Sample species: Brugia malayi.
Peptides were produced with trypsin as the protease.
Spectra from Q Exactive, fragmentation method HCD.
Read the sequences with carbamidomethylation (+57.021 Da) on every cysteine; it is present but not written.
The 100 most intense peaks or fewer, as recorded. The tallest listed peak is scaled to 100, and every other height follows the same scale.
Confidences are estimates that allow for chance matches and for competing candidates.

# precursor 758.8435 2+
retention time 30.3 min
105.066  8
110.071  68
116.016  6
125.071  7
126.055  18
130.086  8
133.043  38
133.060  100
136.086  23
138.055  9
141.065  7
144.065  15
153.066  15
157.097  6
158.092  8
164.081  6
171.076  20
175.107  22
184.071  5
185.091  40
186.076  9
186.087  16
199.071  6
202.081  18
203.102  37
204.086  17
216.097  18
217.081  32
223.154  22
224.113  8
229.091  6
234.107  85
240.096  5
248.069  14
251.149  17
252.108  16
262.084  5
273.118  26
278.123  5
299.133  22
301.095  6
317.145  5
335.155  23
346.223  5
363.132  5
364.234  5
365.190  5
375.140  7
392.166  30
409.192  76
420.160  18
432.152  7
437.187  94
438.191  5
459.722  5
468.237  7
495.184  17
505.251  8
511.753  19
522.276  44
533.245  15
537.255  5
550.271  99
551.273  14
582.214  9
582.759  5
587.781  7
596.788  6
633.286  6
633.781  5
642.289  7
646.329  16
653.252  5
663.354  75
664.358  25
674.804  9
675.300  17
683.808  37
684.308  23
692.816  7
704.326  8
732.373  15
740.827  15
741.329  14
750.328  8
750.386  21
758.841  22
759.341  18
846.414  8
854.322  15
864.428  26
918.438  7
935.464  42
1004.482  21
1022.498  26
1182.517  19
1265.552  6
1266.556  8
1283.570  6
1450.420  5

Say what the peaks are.
y1 +N (133.06); y2 +T (234.11); y3 +T (335.16); y4 +C (495.18); y5 +S (582.21); y6 +A (653.25); y8 +SN (854.32); b2 +AN (186.09); b4 +NH (437.19); b5 +I (550.27); b6 +I (663.35); b7 +S (750.39); b8 +N (864.43); b9 +A (935.46); b9^2 (468.24); b10 +S (1022.50); b10^2 (511.75); b11 +C (1182.52); b12 +T (1283.57); b12^2 (642.29); b13^2 +T (692.82); y2-18 (216.10); y2-17 (217.08); y3-18 (317.15); b4-17 (420.16); b5-17 (533.25); b6-17 (646.33); b7-18 (732.37); b8-18 (846.41); b9-17 (918.44); b9-17^2 (459.72); b10-18 (1004.48); b11-18^2 (582.76); b12-18 (1265.55); b12-17 (1266.56); b12-18^2 (633.29); b13-18^2 (683.81); a2 (158.09); a4 (409.19); a5 (522.28); prec-17^2 (750.33); prec^2 (758.84); int TT-28 (175.11); int SN-18 (184.07); int TT-18 (185.09); int SN (202.08); int TT (203.10); int HI-28 (223.15); int NH-28 (224.11); int NN (229.09); int SC (248.07); int HI (251.15); int NH (252.11); int CT (262.08); int SNA (273.12); int CTT (363.13); int HII (364.23); int NHI (365.19); immonium H (110.07); immonium C(cam) (133.04); b4 iso1 (438.19); b5 iso1 (551.27); b12-18^2 iso1 (633.78); b6 iso1 (664.36); b13-18^2 iso1 (684.31); prec^2 iso1 (759.34)

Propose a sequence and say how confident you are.
1. ANNHIISNASCTTN: 0.99